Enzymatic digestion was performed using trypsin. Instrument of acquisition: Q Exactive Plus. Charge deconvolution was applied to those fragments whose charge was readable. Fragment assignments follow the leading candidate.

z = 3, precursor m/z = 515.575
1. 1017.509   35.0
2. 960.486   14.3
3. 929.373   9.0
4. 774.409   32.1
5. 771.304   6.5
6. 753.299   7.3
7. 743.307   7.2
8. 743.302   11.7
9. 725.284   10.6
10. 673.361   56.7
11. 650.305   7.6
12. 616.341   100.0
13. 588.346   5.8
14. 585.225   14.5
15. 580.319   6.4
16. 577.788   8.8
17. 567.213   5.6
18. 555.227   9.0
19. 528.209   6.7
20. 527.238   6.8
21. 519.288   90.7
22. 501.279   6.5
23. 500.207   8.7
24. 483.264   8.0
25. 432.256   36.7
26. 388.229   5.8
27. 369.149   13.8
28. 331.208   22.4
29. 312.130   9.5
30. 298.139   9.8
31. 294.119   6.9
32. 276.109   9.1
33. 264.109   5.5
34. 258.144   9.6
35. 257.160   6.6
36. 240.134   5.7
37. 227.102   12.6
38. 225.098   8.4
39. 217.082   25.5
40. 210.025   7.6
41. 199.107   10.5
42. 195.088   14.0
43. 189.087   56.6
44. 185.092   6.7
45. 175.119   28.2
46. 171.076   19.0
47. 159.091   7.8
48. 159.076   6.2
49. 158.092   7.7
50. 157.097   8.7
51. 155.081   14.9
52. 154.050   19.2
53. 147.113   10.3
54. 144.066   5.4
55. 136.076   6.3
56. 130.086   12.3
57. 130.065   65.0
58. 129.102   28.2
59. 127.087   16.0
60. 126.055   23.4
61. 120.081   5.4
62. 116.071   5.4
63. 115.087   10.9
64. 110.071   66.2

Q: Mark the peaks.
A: y1 at 175.12; y3 at 331.21; y4 at 432.26; y5 at 519.29; y6 at 616.34; y7 at 673.36; y8 at 774.41; y9 at 960.49; y10 at 1017.51; y11++ at 577.79; b2 at 217.08; b5 at 528.21; b6 at 585.23; b7 at 771.30; b9 at 929.37; y1-NH3 at 158.09; y2-NH3 at 257.16; y5-H2O at 501.28; b6-H2O at 567.21; b7-H2O at 753.30; a2 at 189.09; a5 at 500.21; a7 at 743.31; internal GP-CO at 127.09; internal GV-CO at 129.10; internal GP at 155.08; internal GV at 157.10; internal TG at 159.08; internal PS at 185.09; internal HG at 195.09; internal SH at 225.10; internal TGV-H2O at 240.13; internal TGV at 258.14; internal SSH-H2O at 294.12; internal SSH at 312.13; internal SSHG at 369.15; Imm-H at 110.07; Imm-W at 159.09

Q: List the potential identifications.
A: SESSHGWTGPSTGVR
Confidence: confident

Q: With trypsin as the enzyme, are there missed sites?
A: There are none.

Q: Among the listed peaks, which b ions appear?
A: b2, b5, b6, b7 and b9.

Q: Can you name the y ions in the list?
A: y1, y3, y4, y5, y6, y7, y8, y9, y10 and y11.